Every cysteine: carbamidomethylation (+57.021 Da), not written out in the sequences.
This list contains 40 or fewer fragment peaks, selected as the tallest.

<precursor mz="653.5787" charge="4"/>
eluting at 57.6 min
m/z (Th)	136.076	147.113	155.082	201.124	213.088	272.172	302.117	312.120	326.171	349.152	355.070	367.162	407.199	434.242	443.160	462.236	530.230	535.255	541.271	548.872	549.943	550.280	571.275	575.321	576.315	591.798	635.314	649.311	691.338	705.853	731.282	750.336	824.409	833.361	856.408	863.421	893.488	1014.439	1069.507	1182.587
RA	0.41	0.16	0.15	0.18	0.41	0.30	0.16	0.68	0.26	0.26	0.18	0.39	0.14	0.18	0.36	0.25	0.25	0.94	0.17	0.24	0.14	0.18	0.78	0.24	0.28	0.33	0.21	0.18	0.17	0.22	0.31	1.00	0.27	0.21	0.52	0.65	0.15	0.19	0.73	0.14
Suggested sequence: LSNFLPDLPGM[Oxidation]IDLPGSHDNSSLR - probable
Modified residues: oxidation on M11
Elemental formula: C113H179N31O38S
Monoisotopic mass: 2610.2748 Da
Share of listed intensity explained: 49%
Bonds covered: 10 of 23
Source protein: Mediator of RNA polymerase II transcription subunit 19 (MED19, A0JLT2)
Protein positions: 105-128
Species: Homo sapiens
Precursor neutral mass: 2610.286 Da
Residues the ladder does not order: L1-S2, N3-F4, P6-L8, P9-M11, P15-H18, N20-R24
Fragment annotation: 576.315 [y5+] | 691.338 [y6+] | 1069.507 [y10+] | 535.255 [y10++] | 1182.587 [y11+] | 591.798 [y11++] | 649.311 [y12++] | 705.853 [y13++] | 856.408 [y16++] | 571.275 [y16+++] | 201.124 [b2+] | 462.236 [b4+] | 575.321 [b5+] | 824.409 [y16-CH4SO++] | 434.242 [a4+] | 302.117 [internal PGM[Oxidation]] | 326.171 [internal LPD] | 349.152 [internal SNF] | 530.230 [internal PGM[Oxidation]ID]

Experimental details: The biological source of the sample is Homo sapiens. Peptides were produced with trypsin as the protease. The experiment used HCD for fragmentation.